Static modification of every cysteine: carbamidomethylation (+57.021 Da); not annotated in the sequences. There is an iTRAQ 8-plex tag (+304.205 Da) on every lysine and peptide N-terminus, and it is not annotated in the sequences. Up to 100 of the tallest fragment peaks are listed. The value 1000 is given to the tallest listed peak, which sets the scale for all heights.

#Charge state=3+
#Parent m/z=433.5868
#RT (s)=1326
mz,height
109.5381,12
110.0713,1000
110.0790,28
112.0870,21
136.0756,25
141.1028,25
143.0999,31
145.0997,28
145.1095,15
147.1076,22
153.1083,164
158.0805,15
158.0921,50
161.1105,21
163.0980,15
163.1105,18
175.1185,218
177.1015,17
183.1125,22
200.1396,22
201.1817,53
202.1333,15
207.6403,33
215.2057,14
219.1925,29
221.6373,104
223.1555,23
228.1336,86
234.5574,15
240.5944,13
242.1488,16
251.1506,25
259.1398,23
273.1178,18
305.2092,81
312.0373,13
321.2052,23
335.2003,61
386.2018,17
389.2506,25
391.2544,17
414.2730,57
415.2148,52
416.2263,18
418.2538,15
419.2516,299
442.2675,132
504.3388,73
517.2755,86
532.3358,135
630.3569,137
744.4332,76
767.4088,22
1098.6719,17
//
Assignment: NLHLNLDR - probable, 95%
Formula: C49[13C]7H95N18[15N]O16
Calculated mass: 1297.7409 Da
Precursor error: -1.8 ppm
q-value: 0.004
Residues whose order the peaks leave open: N5-D7
Annotation:
175.1185 → y1
517.2755 → y4
259.1398 → y4(2+)
630.3569 → y5
767.4088 → y6
419.2516 → b1
532.3358 → b2
335.2003 → b3(2+)
158.0921 → y1-NH3
273.1178 → y2-NH3
386.2018 → y3-NH3
391.2544 → a1
504.3388 → a2
200.1396 → internal LN-CO
223.1555 → internal LH-CO
228.1336 → internal LN
251.1506 → internal LH
110.0713 → imm H
112.0870 → imm R-NH3
305.2092 → intact tag

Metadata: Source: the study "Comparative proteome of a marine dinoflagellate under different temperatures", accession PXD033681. The origin of the sample is Prorocentrum donghaiense. The study asks how temperature changes the proteome of the marine dinoflagellate Prorocentrum donghaiense. Cultures were acclimated semi-continuously at 19, 22, 25 and 28 °C, and two biological replicates per temperature were combined in one iTRAQ 8-plex set that was fractionated before LC-MS/MS. Recorded for this sample: material: cells; medium: K medium in filtered seawater (30 psu); itraq mix: 19, 22, 25 and 28 °C, two biological replicates each. The peptides result from digestion with trypsin. The mass spectrometer used was Q Exactive, with HCD as the fragmentation method.